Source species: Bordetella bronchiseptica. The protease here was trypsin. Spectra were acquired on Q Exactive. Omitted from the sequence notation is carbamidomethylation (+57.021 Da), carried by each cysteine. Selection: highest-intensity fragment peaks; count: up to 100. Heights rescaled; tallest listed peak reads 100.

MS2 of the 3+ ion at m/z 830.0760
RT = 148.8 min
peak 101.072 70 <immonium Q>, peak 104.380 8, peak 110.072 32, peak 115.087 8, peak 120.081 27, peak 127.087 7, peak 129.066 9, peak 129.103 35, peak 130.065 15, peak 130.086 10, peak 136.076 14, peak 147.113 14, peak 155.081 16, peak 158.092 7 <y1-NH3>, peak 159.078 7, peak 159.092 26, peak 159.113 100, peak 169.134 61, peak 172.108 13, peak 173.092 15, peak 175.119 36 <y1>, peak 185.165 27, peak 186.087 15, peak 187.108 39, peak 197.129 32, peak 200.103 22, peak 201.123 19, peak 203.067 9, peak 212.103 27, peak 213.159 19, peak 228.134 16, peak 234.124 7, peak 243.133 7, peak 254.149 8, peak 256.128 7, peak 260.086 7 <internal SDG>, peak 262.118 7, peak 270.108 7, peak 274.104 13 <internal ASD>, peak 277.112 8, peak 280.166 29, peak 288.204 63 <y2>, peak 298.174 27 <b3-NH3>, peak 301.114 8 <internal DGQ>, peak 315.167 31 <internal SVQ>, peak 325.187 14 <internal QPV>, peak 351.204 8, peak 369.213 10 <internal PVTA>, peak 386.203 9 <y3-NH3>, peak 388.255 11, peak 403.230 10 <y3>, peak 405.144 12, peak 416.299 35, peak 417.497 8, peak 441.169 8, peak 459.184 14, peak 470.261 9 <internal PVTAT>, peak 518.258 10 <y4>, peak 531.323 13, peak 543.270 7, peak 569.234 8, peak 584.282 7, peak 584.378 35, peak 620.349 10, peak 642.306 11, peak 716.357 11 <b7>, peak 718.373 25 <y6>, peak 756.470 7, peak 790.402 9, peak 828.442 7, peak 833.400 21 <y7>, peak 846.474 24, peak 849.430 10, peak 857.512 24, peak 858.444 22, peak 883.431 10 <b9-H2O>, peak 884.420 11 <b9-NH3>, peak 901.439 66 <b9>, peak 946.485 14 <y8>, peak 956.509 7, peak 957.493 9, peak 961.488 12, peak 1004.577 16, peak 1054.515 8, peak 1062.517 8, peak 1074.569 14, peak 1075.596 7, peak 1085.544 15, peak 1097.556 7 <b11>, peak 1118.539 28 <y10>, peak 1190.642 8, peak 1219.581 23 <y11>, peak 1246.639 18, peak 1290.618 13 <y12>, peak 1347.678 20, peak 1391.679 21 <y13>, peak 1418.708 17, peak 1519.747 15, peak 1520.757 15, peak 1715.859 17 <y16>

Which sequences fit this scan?
KSVQASDGQPVTATGDLDSLDDIR
P(correct): 0.99
Looks chimeric with: IVAHAQHAQEPNWFTTAPVGALK, charge 3, m/z 829.44; its peaks: 147.113 y1, 213.159 b2, 388.255 y4, 584.378 y6, 620.349 b6, 857.512 y9, 956.509 b9, 1004.577 y10, 1085.544 b10